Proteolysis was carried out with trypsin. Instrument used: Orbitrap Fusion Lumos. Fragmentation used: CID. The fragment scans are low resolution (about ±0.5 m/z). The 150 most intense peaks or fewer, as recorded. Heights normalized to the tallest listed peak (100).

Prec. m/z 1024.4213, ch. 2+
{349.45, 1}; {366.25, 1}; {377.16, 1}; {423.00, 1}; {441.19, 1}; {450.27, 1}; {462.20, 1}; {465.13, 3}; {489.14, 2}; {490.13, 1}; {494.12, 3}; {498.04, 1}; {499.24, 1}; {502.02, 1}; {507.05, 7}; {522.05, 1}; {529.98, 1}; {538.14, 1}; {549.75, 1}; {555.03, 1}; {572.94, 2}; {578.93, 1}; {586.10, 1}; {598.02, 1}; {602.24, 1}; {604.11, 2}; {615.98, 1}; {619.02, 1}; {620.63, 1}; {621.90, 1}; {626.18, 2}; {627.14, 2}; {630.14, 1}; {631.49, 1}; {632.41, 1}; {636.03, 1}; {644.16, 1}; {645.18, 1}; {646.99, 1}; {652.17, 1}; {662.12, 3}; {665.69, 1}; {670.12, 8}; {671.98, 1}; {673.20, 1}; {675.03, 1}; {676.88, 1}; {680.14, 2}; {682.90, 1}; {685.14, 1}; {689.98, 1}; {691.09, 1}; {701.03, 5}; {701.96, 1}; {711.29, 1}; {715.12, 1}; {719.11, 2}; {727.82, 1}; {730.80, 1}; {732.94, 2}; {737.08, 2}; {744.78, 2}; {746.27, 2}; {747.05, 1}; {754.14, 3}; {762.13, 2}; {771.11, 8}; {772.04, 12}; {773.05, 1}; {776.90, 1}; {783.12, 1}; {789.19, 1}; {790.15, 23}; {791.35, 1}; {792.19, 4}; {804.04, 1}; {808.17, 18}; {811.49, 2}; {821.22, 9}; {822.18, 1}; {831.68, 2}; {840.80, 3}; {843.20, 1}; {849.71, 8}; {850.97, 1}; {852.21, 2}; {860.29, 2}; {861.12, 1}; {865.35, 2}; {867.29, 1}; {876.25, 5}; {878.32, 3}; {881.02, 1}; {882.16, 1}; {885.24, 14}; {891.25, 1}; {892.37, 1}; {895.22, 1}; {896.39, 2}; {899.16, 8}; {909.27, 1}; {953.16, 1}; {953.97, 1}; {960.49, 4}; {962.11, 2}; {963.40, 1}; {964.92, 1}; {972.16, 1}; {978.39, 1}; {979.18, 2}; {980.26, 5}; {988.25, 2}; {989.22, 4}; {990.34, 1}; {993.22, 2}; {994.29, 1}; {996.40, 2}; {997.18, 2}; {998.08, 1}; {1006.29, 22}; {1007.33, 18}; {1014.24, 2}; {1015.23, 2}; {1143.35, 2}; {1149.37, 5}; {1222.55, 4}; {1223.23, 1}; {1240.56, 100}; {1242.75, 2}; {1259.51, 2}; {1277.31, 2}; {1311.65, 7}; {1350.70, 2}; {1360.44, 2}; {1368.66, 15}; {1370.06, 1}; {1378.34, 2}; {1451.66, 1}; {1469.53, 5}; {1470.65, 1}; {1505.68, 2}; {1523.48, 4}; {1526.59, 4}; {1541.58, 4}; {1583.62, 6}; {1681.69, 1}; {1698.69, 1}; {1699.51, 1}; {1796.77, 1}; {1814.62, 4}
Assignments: y5 (507.05) | y6 +Y (670.12) | y7 +T (771.11) | y8 +Q (899.16) | y11 +PED (1240.56) | y12 +A (1311.65) | y13 +G (1368.66) | y14 +T (1469.53) | y15 +G (1526.59) | y16 +G (1583.62) | y16^2 (792.19) | y17^2 +N[+0.9840] (849.71) | y18^2 +A (885.24) | b4 (465.13) | b7 +GGT (680.14) | b9 +GA (808.17) | b12 +PED (1149.37) | b15 +QTY (1541.58) | b18 +GTD (1814.62) | y7-17 (754.14) | y9-18 (996.40) | y11-18 (1222.55) | y17-18^2 (840.80) | y18-18^2 (876.25) | b7-18 (662.12) | b8-18 (719.11) | b9-18 (790.15) | b13-18 (1259.51) | b15-18 (1523.48) | a5 (494.12) | a11 (1006.29) | y14+i (1470.65)
Candidates:
1) YDAN[+0.9840]GGTGAPEDQTYGTDSK [0.98]
Modifications: deamidation on N4
Elemental formula: C84H122N22O38
Theoretical neutral mass: 2046.8290 Da
Error: -0.5 ppm
Share of listed intensity explained: 61%
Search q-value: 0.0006
Observed mass: 2046.828 Da
Order not fixed by the main ion series: Y1-D2, P10-D12, G16-D18, S19-K20